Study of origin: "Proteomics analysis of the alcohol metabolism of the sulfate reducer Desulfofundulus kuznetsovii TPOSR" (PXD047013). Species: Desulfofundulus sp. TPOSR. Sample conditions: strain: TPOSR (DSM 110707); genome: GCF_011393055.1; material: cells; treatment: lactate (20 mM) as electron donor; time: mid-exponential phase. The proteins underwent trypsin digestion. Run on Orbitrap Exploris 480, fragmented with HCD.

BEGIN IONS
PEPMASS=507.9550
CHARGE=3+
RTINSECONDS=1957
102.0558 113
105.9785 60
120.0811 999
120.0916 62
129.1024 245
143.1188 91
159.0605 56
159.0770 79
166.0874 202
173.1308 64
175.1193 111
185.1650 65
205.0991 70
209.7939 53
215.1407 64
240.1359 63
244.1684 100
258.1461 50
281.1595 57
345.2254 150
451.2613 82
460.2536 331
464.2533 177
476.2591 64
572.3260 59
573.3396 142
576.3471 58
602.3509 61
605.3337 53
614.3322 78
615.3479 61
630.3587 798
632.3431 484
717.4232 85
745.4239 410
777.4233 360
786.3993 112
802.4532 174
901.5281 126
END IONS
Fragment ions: imm(F) at 120.0811 | y1 at 175.1193 | int FG at 205.0991 | b5++ at 281.1595 | y3 at 345.2254 | y4 at 460.2536 | b4 at 464.2533 | y5 at 573.3396 | b6-H2O at 614.3322 | y6 at 630.3587 | b6 at 632.3431 | b7 at 745.4239 | y7 at 777.4233
Putative peptide: KATYPALFGLDVAR
How sure: 0.99
Other contenders: -
Error: +5.3 ppm; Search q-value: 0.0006; Protein match: Farnesyl diphosphate synthase (SAMN02745219_02213, A0A1M6I681); Location: 247-260; Observed mass: 1520.843 Da